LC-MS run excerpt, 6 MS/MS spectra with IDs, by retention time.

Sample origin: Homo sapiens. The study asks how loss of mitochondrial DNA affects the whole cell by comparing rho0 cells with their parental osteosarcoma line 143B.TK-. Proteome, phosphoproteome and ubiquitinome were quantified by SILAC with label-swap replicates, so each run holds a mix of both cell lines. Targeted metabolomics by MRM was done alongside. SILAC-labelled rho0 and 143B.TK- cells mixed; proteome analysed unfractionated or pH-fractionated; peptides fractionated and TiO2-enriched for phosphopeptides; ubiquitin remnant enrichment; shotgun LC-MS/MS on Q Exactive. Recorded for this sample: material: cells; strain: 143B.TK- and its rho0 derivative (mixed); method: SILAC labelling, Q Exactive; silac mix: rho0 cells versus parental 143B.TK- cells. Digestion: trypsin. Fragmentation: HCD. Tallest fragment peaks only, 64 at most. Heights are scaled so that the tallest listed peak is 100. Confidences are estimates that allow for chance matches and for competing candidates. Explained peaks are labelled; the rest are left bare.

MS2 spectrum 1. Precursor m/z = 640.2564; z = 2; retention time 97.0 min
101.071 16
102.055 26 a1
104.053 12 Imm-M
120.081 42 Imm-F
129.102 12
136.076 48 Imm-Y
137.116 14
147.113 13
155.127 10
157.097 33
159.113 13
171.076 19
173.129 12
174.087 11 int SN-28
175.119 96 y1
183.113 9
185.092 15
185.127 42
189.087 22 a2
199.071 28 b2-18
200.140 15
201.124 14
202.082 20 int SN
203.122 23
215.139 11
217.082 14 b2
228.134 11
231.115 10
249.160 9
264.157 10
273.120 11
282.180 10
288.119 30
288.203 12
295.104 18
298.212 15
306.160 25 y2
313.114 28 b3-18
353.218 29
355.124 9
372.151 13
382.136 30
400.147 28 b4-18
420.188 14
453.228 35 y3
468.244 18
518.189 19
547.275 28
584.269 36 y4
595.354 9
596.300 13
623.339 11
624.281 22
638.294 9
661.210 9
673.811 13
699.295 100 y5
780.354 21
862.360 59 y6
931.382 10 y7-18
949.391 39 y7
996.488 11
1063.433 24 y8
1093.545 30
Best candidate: Q[Deamidated]SNSYDMFMR (confidence 99%)

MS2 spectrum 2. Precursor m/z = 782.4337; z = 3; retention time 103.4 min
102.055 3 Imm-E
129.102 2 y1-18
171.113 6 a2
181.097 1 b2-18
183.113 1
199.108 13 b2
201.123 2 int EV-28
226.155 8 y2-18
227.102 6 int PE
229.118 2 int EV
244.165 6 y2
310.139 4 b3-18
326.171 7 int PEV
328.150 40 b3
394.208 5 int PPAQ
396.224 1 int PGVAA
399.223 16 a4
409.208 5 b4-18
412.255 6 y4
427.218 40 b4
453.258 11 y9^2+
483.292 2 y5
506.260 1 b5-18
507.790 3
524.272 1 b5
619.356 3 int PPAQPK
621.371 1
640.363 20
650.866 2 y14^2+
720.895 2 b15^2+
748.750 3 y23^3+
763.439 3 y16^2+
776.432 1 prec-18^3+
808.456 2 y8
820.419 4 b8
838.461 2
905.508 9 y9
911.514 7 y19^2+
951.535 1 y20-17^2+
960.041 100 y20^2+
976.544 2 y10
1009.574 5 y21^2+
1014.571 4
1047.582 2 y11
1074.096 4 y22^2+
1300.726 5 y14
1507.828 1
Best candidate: TPEVPPAQPKPGVAAPPEVAPAPK (confidence 99%)

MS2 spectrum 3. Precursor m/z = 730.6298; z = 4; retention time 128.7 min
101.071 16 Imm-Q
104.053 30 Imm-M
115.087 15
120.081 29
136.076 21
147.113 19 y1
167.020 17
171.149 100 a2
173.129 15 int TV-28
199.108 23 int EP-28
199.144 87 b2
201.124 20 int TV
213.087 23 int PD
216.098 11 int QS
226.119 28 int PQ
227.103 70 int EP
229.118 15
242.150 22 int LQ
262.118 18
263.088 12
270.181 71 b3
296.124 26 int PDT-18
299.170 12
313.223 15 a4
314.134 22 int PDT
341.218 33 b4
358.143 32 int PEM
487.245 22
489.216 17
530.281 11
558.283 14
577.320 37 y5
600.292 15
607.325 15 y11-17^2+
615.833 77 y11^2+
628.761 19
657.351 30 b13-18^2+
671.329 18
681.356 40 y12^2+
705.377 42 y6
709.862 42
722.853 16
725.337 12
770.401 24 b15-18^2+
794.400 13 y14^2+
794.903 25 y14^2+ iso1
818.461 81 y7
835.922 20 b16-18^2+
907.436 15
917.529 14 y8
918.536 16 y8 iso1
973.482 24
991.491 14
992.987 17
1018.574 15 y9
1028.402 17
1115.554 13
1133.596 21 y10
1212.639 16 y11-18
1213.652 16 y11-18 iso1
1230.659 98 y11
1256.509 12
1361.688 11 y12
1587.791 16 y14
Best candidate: VVAAPQRPGTEPQPEMPDTVLQSETLK selected as M+1 (confidence 90%)

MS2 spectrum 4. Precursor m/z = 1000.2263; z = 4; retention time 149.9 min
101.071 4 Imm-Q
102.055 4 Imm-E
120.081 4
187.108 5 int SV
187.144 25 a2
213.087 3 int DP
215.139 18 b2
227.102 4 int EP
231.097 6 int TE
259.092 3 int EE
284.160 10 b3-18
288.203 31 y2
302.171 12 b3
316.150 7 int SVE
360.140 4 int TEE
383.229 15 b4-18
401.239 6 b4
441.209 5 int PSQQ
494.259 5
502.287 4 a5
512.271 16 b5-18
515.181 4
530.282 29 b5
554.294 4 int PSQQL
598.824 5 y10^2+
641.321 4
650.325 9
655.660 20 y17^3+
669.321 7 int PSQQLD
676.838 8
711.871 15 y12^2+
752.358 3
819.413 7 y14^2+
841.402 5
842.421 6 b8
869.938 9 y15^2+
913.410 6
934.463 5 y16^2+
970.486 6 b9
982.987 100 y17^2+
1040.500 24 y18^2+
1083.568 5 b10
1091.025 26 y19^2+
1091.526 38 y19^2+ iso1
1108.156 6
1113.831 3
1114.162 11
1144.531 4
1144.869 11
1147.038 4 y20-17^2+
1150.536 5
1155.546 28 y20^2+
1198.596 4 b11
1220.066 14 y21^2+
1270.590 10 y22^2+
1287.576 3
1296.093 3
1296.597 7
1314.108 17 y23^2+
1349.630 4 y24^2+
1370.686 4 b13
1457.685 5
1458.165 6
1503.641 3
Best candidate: TLSVEPSQQLDTASTEETDPETSQPEPNRPSELDLR selected as M+1 (confidence 90%)

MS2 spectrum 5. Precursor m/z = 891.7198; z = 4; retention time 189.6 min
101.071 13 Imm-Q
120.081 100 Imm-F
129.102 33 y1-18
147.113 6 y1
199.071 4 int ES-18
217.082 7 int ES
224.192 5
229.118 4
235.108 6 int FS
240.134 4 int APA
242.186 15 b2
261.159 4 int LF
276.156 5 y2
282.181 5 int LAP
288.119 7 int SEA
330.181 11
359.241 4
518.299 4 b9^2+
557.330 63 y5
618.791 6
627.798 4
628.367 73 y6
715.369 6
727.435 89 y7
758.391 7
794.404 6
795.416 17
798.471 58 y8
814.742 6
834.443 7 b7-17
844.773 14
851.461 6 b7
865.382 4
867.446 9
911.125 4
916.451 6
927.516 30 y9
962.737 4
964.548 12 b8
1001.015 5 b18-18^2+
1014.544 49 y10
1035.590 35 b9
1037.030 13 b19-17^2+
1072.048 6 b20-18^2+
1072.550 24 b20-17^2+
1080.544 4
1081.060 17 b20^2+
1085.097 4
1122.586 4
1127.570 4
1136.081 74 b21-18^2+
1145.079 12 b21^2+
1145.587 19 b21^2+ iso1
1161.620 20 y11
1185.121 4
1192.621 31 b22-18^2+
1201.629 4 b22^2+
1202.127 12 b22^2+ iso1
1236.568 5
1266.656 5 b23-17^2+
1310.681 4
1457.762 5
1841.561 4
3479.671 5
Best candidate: LKPYVSYLAPESEETPLTAAQLFSEAVAPAIEK selected as M+1 (confidence 90%)

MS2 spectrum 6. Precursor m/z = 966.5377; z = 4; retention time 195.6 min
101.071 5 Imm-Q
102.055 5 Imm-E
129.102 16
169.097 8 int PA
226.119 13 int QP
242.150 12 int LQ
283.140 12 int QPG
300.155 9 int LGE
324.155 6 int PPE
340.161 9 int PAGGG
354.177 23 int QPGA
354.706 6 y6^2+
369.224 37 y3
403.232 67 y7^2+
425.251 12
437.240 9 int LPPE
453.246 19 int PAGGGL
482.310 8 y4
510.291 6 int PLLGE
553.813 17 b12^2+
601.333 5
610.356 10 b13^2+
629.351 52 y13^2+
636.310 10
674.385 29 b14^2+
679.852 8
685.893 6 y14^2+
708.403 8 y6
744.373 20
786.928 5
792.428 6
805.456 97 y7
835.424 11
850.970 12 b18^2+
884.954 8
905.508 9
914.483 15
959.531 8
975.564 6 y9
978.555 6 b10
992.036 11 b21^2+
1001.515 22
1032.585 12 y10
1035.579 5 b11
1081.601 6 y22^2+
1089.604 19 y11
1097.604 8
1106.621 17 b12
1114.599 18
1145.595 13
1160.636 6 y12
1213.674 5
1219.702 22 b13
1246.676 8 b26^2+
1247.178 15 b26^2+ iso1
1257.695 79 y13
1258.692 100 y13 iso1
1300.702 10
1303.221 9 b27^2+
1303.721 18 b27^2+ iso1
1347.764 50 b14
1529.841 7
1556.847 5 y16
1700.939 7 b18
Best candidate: KPGILGDSPLGALQPGAQPANPLLGELPAGGGLPPELPPR selected as M+1 (confidence 90%)
Likely interfering peptide: ISLHPIEDNPIEEISVLSPEDLEAIK, charge 3, m/z 967.51; its peaks: 914.48 = y8; 1001.52 = y9; 1114.60 = y10; 1213.67 = y11; 1300.70 = y12